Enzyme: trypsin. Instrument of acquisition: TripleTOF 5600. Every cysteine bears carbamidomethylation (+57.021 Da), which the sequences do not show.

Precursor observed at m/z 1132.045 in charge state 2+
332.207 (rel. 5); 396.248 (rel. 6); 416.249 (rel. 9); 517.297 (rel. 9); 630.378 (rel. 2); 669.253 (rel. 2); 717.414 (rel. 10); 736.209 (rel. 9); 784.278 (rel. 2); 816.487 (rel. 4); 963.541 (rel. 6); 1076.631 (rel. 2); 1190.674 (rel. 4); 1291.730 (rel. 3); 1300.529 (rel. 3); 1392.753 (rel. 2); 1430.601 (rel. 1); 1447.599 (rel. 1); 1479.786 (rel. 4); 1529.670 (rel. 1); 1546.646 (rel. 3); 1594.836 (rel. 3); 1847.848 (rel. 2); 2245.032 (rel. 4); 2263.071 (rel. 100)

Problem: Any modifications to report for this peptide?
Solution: No modifications to list.

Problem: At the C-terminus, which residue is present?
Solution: That is lysine (K).

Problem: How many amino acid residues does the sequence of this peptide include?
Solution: 20 residues in total.

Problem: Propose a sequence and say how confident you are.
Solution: YEDNFDSTTNLFVSITPATK (confidence 99%)

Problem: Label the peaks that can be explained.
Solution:
- 2263.071: precursor
- 717.414: y7
- 517.297: y5
- 416.249: y4
- 963.541: y9
- 1479.786: y14
- 816.487: y8
- 1190.674: y11
- 1546.646: b13
- 1291.730: y12
- 1300.529: b11
- 1594.836: y15
- 669.253: b5
- 1392.753: y13
- 1847.848: b16
- 1076.631: y10
- 784.278: b6
- 630.378: y6
- 1447.599: b12
- 1529.670: b13-NH3
- 1430.601: b12-NH3

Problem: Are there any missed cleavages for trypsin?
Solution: None were missed.

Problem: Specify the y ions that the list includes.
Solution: y4, y5, y6, y7, y8, y9, y10, y11, y12, y13, y14 and y15.

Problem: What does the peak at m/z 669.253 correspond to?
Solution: m/z 669.253 is assigned as b5, that is, the first 5 residues (YEDNF), charge 1+.